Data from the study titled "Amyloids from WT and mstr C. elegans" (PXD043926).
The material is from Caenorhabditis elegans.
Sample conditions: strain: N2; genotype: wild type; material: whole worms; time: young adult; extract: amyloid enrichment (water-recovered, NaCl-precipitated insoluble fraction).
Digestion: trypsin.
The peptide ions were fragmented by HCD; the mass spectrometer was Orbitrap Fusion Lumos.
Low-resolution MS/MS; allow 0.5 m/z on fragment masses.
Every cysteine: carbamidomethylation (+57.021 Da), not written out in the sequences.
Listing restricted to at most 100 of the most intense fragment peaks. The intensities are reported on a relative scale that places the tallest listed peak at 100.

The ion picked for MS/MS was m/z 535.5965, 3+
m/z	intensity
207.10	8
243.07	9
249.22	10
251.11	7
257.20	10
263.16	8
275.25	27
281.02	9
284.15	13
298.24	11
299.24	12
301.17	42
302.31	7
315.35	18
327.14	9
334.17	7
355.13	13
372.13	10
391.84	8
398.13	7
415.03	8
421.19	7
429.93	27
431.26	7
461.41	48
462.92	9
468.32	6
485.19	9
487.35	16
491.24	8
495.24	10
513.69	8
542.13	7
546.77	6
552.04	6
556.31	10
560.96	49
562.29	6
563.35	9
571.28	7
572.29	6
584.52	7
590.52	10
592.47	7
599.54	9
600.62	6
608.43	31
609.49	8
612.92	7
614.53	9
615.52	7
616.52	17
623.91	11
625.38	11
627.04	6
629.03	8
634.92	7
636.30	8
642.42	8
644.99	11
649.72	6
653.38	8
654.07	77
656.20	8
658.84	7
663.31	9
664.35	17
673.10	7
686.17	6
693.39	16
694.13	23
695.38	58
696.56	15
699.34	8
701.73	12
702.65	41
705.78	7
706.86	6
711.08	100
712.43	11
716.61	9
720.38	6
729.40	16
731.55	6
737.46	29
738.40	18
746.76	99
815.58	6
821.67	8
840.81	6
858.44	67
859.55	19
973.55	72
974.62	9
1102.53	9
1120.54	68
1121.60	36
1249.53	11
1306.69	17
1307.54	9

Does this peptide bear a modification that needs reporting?
Negative.

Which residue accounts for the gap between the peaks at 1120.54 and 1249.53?
Gap 128.99: glutamate (E), residue mass 129.04.

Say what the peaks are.
711.08 is y11^2+, 746.76 is y12^2+, 654.07 is y10^2+, 973.55 is y7, 1120.54 is y8, 858.44 is y6, 695.38 is y5, 560.96 is y8^2+, 461.41 is y3, 1121.60 is y8 13C, 608.43 is y4, 429.93 is y6^2+, 275.25 is y2, 859.55 is y6 13C, 616.52 is y9-H2O^2+, 1306.69 is y10, 729.40 is b7-H2O, 487.35 is y7^2+, 696.56 is y5 13C, 299.24 is b3, 625.38 is y9^2+, 1249.53 is y9, 644.99 is y10-H2O^2+, 257.20 is y2-H2O, 485.19 is b5, 974.62 is y7 13C, 1307.54 is y10 13C, 609.49 is y4 13C

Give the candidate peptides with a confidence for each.
LANGEFDYSFWKK
Confidence: 99%
Not ruled out: -

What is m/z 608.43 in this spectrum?
That's y4 at m/z 608.43, in other words the last 4 residues (FWKK), charge 1+.